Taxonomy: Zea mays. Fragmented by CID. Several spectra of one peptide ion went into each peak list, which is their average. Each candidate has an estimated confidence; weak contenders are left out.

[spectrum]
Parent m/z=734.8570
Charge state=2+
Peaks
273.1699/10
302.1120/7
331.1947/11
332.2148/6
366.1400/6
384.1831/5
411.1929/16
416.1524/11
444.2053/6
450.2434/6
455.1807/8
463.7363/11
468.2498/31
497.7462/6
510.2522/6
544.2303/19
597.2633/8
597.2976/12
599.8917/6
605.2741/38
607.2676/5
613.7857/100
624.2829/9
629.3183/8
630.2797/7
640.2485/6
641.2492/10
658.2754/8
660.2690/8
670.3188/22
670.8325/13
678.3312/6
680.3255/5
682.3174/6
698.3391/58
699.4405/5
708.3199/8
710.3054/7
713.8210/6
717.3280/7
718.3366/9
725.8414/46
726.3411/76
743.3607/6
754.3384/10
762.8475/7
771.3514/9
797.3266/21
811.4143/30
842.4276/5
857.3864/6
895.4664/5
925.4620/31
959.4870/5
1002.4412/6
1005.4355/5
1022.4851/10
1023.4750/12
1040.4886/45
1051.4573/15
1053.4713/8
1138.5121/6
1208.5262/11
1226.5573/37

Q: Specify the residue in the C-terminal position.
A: K = lysine.

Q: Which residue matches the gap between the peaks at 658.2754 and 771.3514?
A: The gap amounts to 113.0760; the matching residue is leucine or isoleucine (L/I) at residue mass 113.0841.

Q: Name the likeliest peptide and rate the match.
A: ELWDNITEHSPK - 99%

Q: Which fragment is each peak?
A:
- 302.1120: int(WD)
- 331.1947: y(3)
- 411.1929: b(3)-H2O
- 416.1524: int(WDN)
- 444.2053: int(DNIT)
- 450.2434: y(4)-H2O
- 455.1807: int(TEHS)
- 468.2498: y(4)
- 544.2303: b(4)
- 597.2976: y(5)
- 605.2741: y(10)-NH3++
- 613.7857: y(10)++
- 630.2797: a(5)
- 640.2485: b(5)-H2O
- 641.2492: b(5)-NH3
- 658.2754: b(5)
- 670.3188: y(11)++
- 680.3255: y(6)-H2O
- 698.3391: y(6)
- 725.8414: precursor-H2O++
- 726.3411: precursor-NH3++
- 743.3607: a(6)
- 754.3384: b(6)-NH3
- 771.3514: b(6)
- 811.4143: y(7)
- 925.4620: y(8)
- 1022.4851: y(9)-H2O
- 1023.4750: y(9)-NH3
- 1040.4886: y(9)
- 1138.5121: b(9)
- 1208.5262: b(10)-NH3
- 1226.5573: y(10)

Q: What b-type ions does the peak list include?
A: b4, b5, b6 and b9.